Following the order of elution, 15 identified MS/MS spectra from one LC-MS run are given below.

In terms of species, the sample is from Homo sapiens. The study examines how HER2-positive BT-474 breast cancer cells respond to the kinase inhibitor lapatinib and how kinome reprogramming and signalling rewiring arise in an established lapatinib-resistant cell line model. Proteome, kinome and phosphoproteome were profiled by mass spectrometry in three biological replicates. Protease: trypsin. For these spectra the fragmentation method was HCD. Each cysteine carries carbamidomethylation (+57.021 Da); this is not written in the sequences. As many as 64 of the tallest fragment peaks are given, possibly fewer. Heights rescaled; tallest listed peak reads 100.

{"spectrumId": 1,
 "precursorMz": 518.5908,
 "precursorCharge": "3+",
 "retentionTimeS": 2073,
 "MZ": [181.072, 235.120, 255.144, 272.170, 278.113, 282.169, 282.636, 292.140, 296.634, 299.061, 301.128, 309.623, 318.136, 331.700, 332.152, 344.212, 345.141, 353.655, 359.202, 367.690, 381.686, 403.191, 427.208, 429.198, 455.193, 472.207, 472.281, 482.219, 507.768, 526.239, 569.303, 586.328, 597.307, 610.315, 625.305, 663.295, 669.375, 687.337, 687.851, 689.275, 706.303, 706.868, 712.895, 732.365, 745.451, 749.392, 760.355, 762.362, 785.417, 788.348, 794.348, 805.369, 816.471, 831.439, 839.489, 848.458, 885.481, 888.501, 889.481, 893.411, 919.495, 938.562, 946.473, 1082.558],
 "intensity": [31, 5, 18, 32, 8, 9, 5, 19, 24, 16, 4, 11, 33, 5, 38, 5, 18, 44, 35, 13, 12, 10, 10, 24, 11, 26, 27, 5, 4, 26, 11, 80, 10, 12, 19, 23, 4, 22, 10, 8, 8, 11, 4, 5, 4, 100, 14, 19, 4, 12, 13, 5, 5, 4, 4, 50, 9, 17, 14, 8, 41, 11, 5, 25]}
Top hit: (+43.01)-HPGHYAVYNLSPR
Estimated confidence: confident
Runners-up: none in contention
Mass error: -1.9 ppm; Protein match: Cyclin-G-associated kinase (GAK, O14976); Position in protein: 446-458
Peaks accounted for: 181.07: b1, 255.14: y2-NH3, 272.17: y2, 278.11: int(YN), 292.14: int(PGH), 301.13: int(HY), 318.14: b5++, 353.66: b6++, 359.20: y3, 403.19: b7++, 472.21: b4, 472.28: y4, 526.24: int(PGHYA), 569.30: y5-NH3, 586.33: y5, 610.32: y10++, 625.31: int(PGHYAV), 706.30: b6, 732.37: y6-NH3, 749.39: y6, 805.37: b7, 831.44: y7-NH3, 848.46: y7, 919.50: y8, 1082.56: y9

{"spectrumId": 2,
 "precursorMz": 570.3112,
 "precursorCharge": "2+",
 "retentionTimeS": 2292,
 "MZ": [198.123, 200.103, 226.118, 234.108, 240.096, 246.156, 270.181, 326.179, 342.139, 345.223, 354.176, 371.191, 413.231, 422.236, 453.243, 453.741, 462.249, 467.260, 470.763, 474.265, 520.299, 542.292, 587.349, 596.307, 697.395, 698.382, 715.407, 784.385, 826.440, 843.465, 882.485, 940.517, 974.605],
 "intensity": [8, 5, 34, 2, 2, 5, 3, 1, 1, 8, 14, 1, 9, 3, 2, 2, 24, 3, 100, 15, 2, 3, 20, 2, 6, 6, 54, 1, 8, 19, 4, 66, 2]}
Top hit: (+43.01)-GVPQQIEVAR
Estimated confidence: confident
Runners-up: none in contention
Mass error: -1.4 ppm; Protein match: Far upstream element-binding protein 3 (FUBP3, Q96I24); Position in protein: 409-418
Peaks accounted for: 198.12: int(PQ-CO), 200.10: b2, 226.12: int(PQ), 246.16: y2, 345.22: y3, 354.18: int(PQQ), 371.19: int(QIE), 413.23: y7-H2O++, 422.24: y7++, 453.24: int(VPQQ), 462.25: y8-NH3++, 467.26: int(PQQI), 470.76: y8++, 474.27: y4, 520.30: y9++, 587.35: y5, 697.40: y6-H2O, 698.38: y6-NH3, 715.41: y6, 826.44: y7-NH3, 843.47: y7, 940.52: y8

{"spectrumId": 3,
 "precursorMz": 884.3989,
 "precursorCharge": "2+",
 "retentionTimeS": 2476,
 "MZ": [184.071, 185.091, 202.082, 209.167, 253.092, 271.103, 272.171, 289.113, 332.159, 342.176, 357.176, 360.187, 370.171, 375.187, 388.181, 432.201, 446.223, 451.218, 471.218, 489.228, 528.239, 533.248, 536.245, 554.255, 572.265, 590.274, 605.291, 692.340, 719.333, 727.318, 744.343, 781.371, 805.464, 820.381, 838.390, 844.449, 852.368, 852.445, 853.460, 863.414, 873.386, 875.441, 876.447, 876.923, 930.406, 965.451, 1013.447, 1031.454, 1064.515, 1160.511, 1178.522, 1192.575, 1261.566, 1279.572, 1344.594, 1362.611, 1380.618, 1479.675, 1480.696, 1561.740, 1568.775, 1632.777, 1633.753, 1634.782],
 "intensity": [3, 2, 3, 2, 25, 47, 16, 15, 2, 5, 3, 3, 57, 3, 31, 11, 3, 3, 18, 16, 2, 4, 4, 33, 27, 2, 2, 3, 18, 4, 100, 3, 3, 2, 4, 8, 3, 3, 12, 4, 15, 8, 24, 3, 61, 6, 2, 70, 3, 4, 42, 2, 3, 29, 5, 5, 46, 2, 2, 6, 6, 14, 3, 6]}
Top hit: (+43.01)-ASSVTTFTGEPNTCPR
Estimated confidence: confident
Runners-up: none in contention
Mass error: -3.5 ppm; Protein match: Cysteine-rich protein 2 (CRIP2, P52943); Position in protein: 113-128
Peaks accounted for: 184.07: b2-H2O, 202.08: b2, 271.10: b3-H2O, 272.17: y2, 289.11: b3, 360.19: a4, 370.17: b4-H2O, 375.19: int(SSVT), 388.18: b4, 432.20: y3, 451.22: int(TTFT), 471.22: b5-H2O, 489.23: b5, 533.25: y4, 572.27: b6-H2O, 590.27: b6, 719.33: b7-H2O, 727.32: y6-NH3, 744.34: y6, 820.38: b8-H2O, 838.39: b8, 873.39: y7, 930.41: y8, 1013.45: y9-H2O, 1031.45: y9, 1160.51: y10-H2O, 1178.52: y10, 1261.57: y11-H2O, 1279.57: y11, 1362.61: y12-H2O, 1380.62: y12, 1479.68: y13

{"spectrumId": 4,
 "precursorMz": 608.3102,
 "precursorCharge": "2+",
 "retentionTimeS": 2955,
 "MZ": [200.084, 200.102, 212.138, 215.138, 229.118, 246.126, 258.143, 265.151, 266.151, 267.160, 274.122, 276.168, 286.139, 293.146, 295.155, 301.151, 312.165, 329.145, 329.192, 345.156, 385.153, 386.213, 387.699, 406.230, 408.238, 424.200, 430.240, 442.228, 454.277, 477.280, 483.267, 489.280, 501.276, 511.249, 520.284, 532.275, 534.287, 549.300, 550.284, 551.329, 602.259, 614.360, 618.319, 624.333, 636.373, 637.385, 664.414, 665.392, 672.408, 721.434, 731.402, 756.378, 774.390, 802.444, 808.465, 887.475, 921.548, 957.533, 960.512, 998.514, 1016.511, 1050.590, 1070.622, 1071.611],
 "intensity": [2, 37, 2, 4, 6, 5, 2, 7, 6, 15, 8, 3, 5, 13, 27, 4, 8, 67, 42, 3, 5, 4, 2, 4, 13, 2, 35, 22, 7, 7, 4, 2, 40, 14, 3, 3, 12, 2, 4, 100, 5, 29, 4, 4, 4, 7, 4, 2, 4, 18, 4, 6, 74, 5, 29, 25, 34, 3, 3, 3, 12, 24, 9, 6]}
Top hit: (+43.01)-GVEICIATPGR
Estimated confidence: confident
Runners-up: none in contention
Mass error: -1.6 ppm
Peaks accounted for: 200.10: b2, 229.12: int(VE), 246.13: int(IC-CO), 274.12: int(IC), 301.15: a3, 312.17: y3-NH3, 329.15: b3, 329.19: y3, 345.16: int(CIA), 387.70: y7++, 430.24: y4, 442.23: b4, 483.27: y5-H2O, 501.28: y5, 602.26: b5, 614.36: y6, 756.38: y7-H2O, 774.39: y7, 887.48: y8, 998.51: y9-H2O, 1016.51: y9

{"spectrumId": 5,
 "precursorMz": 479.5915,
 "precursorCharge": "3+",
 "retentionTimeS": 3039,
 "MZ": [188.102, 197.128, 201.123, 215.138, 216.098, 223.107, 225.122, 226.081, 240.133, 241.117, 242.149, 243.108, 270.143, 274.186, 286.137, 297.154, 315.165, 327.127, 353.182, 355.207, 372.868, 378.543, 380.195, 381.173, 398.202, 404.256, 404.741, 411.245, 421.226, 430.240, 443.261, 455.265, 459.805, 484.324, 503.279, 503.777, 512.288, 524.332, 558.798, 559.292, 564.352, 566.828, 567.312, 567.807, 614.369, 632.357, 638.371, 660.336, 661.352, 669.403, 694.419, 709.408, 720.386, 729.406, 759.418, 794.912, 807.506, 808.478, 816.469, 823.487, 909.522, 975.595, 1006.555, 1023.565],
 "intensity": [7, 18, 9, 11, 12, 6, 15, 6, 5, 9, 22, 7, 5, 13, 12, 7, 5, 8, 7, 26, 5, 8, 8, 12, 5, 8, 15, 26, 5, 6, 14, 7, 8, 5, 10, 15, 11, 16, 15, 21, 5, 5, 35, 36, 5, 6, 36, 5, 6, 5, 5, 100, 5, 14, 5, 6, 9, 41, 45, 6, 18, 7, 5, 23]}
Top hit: (+43.01)-ELQNTVANLHVR
Estimated confidence: confident
Runners-up: none in contention
Mass error: -0.4 ppm; Protein match: Secretory carrier-associated membrane protein 2 (SCAMP2, O15127); Position in protein: 105-116
Peaks accounted for: 188.10: int(NT-CO), 201.12: int(TV), 216.10: int(NT), 242.15: int(LQ), 243.11: int(QN), 274.19: y2, 286.14: b2, 297.15: int(NTV-H2O), 315.17: int(NTV), 355.21: y6++, 404.74: y7++, 411.25: y3, 455.27: y8++, 503.28: y9-H2O++, 503.78: y9-NH3++, 512.29: y9++, 524.33: y4, 567.31: y10-H2O++, 567.81: y10-NH3++, 638.37: y5, 709.41: y6, 808.48: y7, 909.52: y8, 1023.57: y9

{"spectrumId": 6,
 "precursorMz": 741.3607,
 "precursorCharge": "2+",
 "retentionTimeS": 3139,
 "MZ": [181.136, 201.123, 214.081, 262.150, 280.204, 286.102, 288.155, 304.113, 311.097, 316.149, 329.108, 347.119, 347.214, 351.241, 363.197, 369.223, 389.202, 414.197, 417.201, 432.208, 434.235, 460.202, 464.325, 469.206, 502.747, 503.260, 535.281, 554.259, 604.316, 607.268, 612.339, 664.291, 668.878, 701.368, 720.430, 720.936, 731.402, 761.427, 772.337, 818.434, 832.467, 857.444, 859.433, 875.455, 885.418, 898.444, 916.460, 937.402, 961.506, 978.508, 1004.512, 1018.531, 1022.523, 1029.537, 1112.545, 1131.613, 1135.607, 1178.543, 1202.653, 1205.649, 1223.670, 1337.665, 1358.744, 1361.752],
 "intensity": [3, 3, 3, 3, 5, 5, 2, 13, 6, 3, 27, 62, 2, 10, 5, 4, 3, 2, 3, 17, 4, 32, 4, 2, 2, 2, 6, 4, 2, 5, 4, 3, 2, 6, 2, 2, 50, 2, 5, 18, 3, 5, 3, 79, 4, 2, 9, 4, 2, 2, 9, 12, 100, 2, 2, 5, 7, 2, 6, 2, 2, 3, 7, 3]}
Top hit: (+43.01)-TSDIFGSPVTATSR
Estimated confidence: confident
Runners-up: none in contention
Mass error: -6.0 ppm; Protein match: Jupiter microtubule associated homolog 2 (JPT2, Q9H910); Position in protein: 91-104
Peaks accounted for: 201.12: int(VT), 214.08: b2-H2O, 262.15: y2, 316.15: int(SDI), 329.11: b3-H2O, 347.12: b3, 363.20: y3, 432.21: a4, 434.24: y4, 460.20: b4, 535.28: y5, 607.27: b5, 664.29: b6, 731.40: y7, 818.43: y8, 857.44: y9-H2O, 875.46: y9, 1004.51: y10-H2O, 1022.52: y10, 1135.61: y11, 1337.67: y13

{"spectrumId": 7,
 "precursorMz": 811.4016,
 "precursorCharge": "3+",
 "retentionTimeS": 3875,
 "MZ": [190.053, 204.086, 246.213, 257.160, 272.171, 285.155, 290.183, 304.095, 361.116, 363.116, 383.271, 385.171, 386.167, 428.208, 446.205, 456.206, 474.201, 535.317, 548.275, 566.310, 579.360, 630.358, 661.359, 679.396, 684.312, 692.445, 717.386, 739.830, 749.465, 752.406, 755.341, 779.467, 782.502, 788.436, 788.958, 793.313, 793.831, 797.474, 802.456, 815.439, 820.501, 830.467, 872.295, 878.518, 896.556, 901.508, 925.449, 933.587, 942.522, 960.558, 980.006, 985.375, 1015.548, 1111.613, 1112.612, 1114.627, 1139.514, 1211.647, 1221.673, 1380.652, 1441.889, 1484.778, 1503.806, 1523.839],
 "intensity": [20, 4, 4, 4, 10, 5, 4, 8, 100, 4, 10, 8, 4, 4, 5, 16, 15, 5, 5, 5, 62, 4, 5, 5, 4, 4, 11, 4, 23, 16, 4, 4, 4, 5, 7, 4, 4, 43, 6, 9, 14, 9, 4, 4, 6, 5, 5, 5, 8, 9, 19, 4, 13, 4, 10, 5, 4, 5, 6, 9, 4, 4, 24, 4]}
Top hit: (+42.01)-M(+15.99)NGLPSAEAPGGAGCALAGLPPLPR
Estimated confidence: confident
Runners-up: none in contention
Mass error: -6.5 ppm; Protein match: Leucine repeat adapter protein 25 (FAM89B, Q8N5H3); Position in protein: 1-25
Peaks accounted for: 190.05: b1, 272.17: y2, 285.16: int(NGL), 290.18: y5++, 304.10: b2, 361.12: b3, 385.17: int(PSAE), 446.21: a4, 456.21: int(PSAEA), 474.20: b4, 579.36: y5, 692.45: y6, 749.47: y7, 752.41: y16++, 820.50: y8, 933.59: y9, 980.01: y21++, 1221.67: y12, 1503.81: y16

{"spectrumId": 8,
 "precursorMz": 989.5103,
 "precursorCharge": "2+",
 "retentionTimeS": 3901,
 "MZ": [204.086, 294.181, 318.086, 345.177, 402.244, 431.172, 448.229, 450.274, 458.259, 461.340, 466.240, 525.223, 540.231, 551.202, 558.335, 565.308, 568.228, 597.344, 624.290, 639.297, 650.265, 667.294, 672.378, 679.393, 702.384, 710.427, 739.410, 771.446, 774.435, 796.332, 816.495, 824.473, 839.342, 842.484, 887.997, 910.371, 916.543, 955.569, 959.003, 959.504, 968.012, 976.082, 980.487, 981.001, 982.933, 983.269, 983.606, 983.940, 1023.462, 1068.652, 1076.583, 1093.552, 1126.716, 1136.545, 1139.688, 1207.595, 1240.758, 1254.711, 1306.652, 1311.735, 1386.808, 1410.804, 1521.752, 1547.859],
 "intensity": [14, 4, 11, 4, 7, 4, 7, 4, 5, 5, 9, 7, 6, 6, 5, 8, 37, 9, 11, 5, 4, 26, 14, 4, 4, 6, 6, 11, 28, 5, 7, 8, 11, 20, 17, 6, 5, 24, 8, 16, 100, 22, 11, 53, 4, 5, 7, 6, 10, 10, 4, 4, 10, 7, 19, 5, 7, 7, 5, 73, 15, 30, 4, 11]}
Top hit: (+43.01)-CGGLHVGDAILAVNGVNLR
Estimated confidence: confident
Runners-up: none in contention
Mass error: -7.8 ppm; Protein match: Golgi-associated PDZ and coiled-coil motif-containing protein (GOPC, Q9HD26); Position in protein: 327-345
Peaks accounted for: 318.09: b3, 402.24: y3, 431.17: b4, 540.23: a5, 558.34: y5, 568.23: b5, 667.29: b6, 672.38: y6, 771.45: y7, 774.44: y15++, 839.34: b8, 842.48: y8, 888.00: y18++, 910.37: b9, 955.57: y9, 981.00: precursor-NH3++, 1023.46: b10, 1068.65: y10, 1136.55: b11, 1139.69: y11, 1207.60: b12, 1254.71: y12, 1306.65: b13, 1311.74: y13, 1410.80: y14, 1547.86: y15

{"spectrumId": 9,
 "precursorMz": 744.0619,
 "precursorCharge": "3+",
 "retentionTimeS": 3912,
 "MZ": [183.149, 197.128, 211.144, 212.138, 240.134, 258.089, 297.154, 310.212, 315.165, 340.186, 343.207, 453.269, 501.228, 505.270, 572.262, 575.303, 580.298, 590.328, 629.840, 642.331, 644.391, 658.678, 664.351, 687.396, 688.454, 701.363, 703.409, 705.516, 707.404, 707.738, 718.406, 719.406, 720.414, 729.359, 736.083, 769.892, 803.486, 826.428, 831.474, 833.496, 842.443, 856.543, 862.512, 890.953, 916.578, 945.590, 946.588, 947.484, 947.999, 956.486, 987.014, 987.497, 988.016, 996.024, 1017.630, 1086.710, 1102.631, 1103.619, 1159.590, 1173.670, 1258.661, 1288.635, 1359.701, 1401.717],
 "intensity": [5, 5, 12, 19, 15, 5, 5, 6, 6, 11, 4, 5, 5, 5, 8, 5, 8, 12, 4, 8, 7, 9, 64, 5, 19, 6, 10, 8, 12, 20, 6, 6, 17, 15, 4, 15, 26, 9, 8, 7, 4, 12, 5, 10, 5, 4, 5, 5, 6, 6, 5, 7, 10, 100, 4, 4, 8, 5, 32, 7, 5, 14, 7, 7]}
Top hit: (+43.01)-PVPLELHIQGFNISHTQTR
Estimated confidence: confident
Runners-up: none in contention
Mass error: -0.7 ppm; Protein match: U5 small nuclear ribonucleoprotein 200 kDa helicase (SNRNP200, O75643); Position in protein: 1520-1538
Peaks accounted for: 212.14: a2, 240.13: b2, 297.15: int(NIS-H2O), 310.21: int(VPL), 315.17: int(NIS), 340.19: int(PLE), 453.27: int(PLEL), 505.27: y4, 590.33: int(PLELH), 642.33: y5, 664.35: y17+++, 701.36: y12++, 703.41: int(PLELHI), 729.36: y6, 769.89: y13++, 826.43: y14++, 842.44: y7, 890.95: y15++, 956.49: y8, 987.01: y17-H2O++, 996.02: y17++, 1288.64: y11, 1401.72: y12

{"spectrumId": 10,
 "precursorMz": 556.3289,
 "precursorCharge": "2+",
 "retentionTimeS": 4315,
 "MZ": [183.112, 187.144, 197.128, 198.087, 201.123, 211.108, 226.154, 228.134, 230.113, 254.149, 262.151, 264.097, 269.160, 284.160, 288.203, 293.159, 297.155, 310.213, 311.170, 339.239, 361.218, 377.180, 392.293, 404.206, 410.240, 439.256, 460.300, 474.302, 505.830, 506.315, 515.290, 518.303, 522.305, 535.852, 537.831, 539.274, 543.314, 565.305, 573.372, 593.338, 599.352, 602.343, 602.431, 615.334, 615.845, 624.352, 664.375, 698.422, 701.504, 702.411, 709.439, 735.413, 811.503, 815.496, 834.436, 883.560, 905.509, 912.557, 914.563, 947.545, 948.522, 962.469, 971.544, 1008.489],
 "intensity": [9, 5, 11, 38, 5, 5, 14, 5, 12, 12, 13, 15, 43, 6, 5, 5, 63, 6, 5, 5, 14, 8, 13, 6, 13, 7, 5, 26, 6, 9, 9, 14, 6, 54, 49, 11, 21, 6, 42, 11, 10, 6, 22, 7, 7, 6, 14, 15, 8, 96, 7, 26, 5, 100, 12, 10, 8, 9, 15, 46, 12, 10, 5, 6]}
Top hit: (+43.01)-GPVLEVIVSR
Estimated confidence: confident
Runners-up: none in contention
Mass error: +3.2 ppm; Protein match: Activating signal cointegrator 1 complex subunit 3 (ASCC3, Q8N3C0); Position in protein: 1463-1472
Peaks accounted for: 197.13: int(PV), 198.09: b2, 262.15: y2, 269.16: a3, 297.16: b3, 310.21: int(PVL), 361.22: y3, 410.24: b4, 439.26: int(PVLE), 474.30: y4, 506.32: y9++, 573.37: y5, 702.41: y6, 815.50: y7, 914.56: y8

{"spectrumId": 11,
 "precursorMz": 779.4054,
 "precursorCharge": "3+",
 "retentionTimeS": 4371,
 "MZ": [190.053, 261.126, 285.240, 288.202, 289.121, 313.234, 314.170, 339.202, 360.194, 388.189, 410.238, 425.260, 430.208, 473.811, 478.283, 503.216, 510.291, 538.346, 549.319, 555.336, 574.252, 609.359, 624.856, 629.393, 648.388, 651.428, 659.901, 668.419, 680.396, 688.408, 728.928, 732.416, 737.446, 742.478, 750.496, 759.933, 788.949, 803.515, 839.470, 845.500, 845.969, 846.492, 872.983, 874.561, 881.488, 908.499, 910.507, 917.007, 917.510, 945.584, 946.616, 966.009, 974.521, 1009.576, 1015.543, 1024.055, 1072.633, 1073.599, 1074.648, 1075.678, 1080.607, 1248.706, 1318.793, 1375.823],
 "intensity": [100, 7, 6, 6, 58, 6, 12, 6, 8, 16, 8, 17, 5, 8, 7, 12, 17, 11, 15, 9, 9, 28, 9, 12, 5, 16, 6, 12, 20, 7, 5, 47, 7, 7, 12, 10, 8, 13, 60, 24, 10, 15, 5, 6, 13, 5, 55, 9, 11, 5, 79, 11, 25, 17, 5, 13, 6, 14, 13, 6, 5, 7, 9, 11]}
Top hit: (+43.01)-M(+15.99)VVDAANSNGPFQPVVLLHIR
Estimated confidence: confident
Runners-up: none in contention
Mass error: -7.0 ppm; Protein match: Serine/threonine-protein phosphatase 2A 56 kDa regulatory subunit gamma isoform (PPP2R5C, Q13362); Position in protein: 11-31
Peaks accounted for: 288.20: y2, 314.17: int(VVD), 425.26: y3, 430.21: int(GPFQ), 473.81: y8++, 538.35: y4, 651.43: y5, 659.90: y11++, 688.41: y12++, 750.50: y6, 788.95: y14++, 845.97: y15++, 872.98: y16-NH3++, 881.49: y16++, 908.50: y17-NH3++, 917.01: y17++, 917.51: y17++ isotope, 946.62: y8, 966.01: y18-NH3++, 974.52: y18++, 1015.54: y19-NH3++, 1024.06: y19++, 1318.79: y11, 1375.82: y12

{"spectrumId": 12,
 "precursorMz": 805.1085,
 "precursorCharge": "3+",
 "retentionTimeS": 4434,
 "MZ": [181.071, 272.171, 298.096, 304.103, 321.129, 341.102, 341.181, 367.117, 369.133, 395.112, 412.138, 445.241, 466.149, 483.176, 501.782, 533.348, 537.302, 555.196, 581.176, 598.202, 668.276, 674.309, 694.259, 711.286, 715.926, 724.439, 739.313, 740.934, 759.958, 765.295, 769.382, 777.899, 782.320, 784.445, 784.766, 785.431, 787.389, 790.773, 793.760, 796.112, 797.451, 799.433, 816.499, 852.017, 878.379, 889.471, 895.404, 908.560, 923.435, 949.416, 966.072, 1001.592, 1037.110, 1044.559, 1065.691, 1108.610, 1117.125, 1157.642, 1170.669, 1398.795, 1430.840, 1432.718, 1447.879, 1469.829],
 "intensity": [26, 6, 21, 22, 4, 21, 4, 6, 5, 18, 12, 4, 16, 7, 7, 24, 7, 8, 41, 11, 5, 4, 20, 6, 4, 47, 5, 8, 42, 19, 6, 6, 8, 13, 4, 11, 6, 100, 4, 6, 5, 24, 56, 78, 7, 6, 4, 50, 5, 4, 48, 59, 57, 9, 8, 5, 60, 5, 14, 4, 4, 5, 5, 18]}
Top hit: (+43.01)-HCAADLALAPLGDAQLVLLRPR
Estimated confidence: confident
Runners-up: none in contention
Mass error: -1.0 ppm; Protein match: Peptidyl-tRNA hydrolase (PTRH1, Q86Y79); Position in protein: 71-92
Peaks accounted for: 181.07: b1, 272.17: y2, 341.10: b2, 412.14: b3, 483.18: b4, 533.35: y9++, 598.20: b5, 711.29: b6, 715.93: y13-NH3++, 724.44: y13++, 759.96: y14++, 782.32: b7, 799.43: precursor-NH3+++, 816.50: y15++, 852.02: y16++, 895.40: b8, 908.56: y17++, 966.07: y18++, 1001.59: y19++, 1037.11: y20++, 1065.69: y9, 1108.61: y21-NH3++, 1117.13: y21++, 1430.84: y13-NH3, 1447.88: y13

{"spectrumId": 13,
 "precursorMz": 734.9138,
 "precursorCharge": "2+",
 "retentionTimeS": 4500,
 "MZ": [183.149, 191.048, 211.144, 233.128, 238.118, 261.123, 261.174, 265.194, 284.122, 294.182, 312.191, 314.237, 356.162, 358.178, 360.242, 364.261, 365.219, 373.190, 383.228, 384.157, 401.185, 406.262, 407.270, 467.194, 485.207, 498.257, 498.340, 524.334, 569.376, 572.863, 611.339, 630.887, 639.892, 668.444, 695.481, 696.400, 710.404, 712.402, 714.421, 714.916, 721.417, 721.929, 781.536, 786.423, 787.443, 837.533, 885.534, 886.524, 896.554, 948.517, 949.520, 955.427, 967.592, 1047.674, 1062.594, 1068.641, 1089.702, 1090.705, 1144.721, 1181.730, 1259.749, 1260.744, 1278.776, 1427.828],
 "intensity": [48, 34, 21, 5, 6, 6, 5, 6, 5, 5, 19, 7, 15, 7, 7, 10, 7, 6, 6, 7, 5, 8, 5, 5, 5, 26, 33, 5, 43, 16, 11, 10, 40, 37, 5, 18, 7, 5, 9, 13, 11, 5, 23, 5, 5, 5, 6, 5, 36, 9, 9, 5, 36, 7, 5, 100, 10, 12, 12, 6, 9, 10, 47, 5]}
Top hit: (+43.01)-M(+15.99)PITADLVAPILR
Estimated confidence: confident
Runners-up: none in contention
Mass error: +0.8 ppm; Protein match: Dual E2 ubiquitin-conjugating enzyme/E3 ubiquitin-protein ligase BIRC6 (BIRC6, Q9NR09); Position in protein: 3676-3688
Peaks accounted for: 183.15: int(PI-CO), 191.05: b1, 211.14: int(PI), 294.18: int(PIT-H2O), 312.19: int(PIT), 373.19: a3, 383.23: int(PITA), 401.19: b3, 498.26: int(PITAD), 498.34: y4, 569.38: y5, 611.34: int(PITADL), 630.89: y12-H2O++, 639.89: y12++, 668.44: y6, 781.54: y7, 896.55: y8, 967.59: y9, 1068.64: y10, 1181.73: y11, 1278.78: y12

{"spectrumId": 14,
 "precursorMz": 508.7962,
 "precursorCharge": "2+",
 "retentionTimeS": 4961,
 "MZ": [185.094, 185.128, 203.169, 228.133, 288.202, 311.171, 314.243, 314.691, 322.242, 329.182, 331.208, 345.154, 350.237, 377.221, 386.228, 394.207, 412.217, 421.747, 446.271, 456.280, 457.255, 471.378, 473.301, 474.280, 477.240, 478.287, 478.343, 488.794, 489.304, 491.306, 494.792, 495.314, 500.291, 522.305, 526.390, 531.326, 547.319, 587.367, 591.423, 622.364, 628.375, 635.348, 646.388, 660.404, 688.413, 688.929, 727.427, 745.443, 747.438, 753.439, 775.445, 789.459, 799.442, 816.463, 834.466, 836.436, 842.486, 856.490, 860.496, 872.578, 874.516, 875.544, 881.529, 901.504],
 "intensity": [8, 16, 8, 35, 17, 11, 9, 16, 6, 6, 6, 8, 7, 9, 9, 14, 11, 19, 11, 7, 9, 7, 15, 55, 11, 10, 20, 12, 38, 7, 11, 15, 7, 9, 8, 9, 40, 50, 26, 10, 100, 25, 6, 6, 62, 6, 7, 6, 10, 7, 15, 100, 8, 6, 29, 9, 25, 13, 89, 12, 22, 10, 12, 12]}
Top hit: (+43.01)-LATTLWLR
Estimated confidence: confident
Runners-up: none in contention
Mass error: -3.6 ppm; Protein match: Reticulophagy regulator 2 (RETREG2, Q8NC44); Position in protein: 52-59
Peaks accounted for: 228.13: b2, 288.20: y2, 311.17: b3-H2O, 329.18: b3, 386.23: y6-H2O++, 412.22: b4-H2O, 421.75: y7-H2O++, 457.26: y3-NH3, 474.28: y3, 587.37: y4, 688.41: y5, 789.46: y6, 860.50: y7

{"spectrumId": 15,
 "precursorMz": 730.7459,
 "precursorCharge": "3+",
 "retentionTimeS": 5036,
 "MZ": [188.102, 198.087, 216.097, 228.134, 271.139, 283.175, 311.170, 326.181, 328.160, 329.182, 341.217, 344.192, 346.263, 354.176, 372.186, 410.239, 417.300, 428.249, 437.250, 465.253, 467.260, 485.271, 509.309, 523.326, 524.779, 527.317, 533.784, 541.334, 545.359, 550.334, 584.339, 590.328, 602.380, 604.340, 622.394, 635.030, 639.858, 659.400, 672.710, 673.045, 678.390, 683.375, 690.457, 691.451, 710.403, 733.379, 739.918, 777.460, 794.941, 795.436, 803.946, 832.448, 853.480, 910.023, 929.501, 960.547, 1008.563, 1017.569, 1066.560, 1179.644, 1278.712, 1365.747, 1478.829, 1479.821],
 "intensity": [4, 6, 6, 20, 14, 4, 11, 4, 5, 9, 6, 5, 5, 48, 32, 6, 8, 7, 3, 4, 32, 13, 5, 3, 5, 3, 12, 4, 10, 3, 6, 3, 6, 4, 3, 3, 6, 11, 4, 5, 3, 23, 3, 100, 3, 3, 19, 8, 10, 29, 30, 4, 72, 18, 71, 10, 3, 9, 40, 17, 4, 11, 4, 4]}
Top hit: (+43.01)-LNTLVQISVIHPVEQSLTR
Estimated confidence: confident
Runners-up: none in contention
Mass error: -0.4 ppm; Protein match: Inositol polyphosphate 4-phosphatase type II (INPP4B, O15327); Position in protein: 59-77
Peaks accounted for: 188.10: int(NT-CO), 198.09: int(NT-H2O), 216.10: int(NT), 228.13: int(VQ), 271.14: b2, 311.17: int(NTL-H2O), 329.18: int(NTL), 341.22: int(LVQ), 344.19: a3, 354.18: b3-H2O, 372.19: b3, 428.25: int(NTLV), 437.25: int(SVIH), 465.25: y8++, 467.26: b4-H2O, 485.27: b4, 524.78: y9-H2O++, 533.78: y9++, 584.34: b5, 590.33: y10++, 604.34: y5, 639.86: y11++, 683.38: y12++, 733.38: y6, 739.92: y13++, 794.94: y14-H2O++, 795.44: y14-NH3++, 803.95: y14++, 832.45: y7, 853.48: y15++, 910.02: y16++, 929.50: y8, 960.55: y17++, 1008.56: b18++, 1017.57: y18++, 1066.56: y9, 1179.64: y10, 1278.71: y11, 1365.75: y12, 1478.83: y13, 1479.82: y13 isotope